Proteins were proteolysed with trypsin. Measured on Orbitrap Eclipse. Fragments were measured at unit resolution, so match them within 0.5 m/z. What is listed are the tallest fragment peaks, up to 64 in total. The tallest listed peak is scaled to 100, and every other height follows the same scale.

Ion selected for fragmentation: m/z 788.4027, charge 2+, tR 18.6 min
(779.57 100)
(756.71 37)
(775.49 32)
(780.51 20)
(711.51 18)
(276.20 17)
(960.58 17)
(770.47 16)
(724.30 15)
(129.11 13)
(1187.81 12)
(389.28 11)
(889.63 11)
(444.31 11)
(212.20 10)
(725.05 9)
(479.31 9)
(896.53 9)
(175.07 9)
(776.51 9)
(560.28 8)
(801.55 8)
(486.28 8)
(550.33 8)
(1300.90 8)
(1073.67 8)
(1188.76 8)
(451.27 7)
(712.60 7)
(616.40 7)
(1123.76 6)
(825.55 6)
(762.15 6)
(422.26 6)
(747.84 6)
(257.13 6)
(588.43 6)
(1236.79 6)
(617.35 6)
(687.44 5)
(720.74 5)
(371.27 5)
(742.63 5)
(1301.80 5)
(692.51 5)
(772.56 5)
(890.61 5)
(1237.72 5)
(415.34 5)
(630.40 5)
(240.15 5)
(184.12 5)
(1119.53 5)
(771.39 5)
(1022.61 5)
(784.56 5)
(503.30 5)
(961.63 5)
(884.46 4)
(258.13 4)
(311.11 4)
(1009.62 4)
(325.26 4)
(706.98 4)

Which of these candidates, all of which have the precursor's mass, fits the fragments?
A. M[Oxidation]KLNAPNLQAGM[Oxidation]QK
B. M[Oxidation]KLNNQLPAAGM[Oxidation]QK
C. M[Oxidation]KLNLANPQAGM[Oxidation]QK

C, namely M[Oxidation]KLNLANPQAGM[Oxidation]QK. Matching the b and y ions to the spectrum gives 10 for A, 11 for B and 15 for C.

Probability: 99%
Labelled peaks:
422.26	y3 +M[Oxidation]QK
479.31	y4 +G
550.33	y5 +A
775.49	y7 +PQ
889.63	y8 +N
960.58	y9 +A
1073.67	y10 +L
1187.81	y11 +N
1300.90	y12 +L
276.20	b2 +M[Oxidation]K
389.28	b3 +L
503.30	b4 +N
616.40	b5 +L
687.44	b6 +A
801.55	b7 +N
129.11	y1-H2O
371.27	b3-H2O
486.28	b4-NH3
784.56	b7-NH3
1009.62	b9-NH3
588.43	a5
779.57	prec-H2O++
776.51	y7 M+1
890.61	y8 M+1
961.63	y9 M+1
1188.76	y11 M+1